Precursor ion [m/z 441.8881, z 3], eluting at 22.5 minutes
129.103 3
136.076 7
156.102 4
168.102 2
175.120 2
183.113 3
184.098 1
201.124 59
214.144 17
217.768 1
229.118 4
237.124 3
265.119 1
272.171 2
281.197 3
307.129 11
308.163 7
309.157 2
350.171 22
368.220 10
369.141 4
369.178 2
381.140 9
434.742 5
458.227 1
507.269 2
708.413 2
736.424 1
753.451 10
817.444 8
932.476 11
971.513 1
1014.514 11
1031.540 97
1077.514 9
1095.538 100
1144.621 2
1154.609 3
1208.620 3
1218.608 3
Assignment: DIYDRKNM[Oxidation]PR [very high, 99%]
Monoisotopic mass: 1322.6401 Da | Precursor mass error: +1.8 ppm | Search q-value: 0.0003 | From protein: Ras GTPase-activating-like protein IQGAP1 (IQGAP1, P46940) | Protein positions: 138-147 | Protein's organism: Homo sapiens | Residues whose order the peaks leave open: R5-M8
Assignments: 136.076: immonium Y | 175.120: y(1) | 201.124: a(2) | 229.118: b(2) | 272.171: y(2) | 458.227: y(7)-NH3 2+ | 753.451: y(6)-CH4SO | 817.444: y(6) | 932.476: y(7) | 1031.540: y(8)-CH4SO | 1077.514: y(8)-H2O | 1095.538: y(8) | 1144.621: y(9)-CH4SO | 1208.620: y(9)

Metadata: The analysed material came from Homo sapiens. The peptides were not produced by a protease digestion step. The peptides were measured on orbitrap.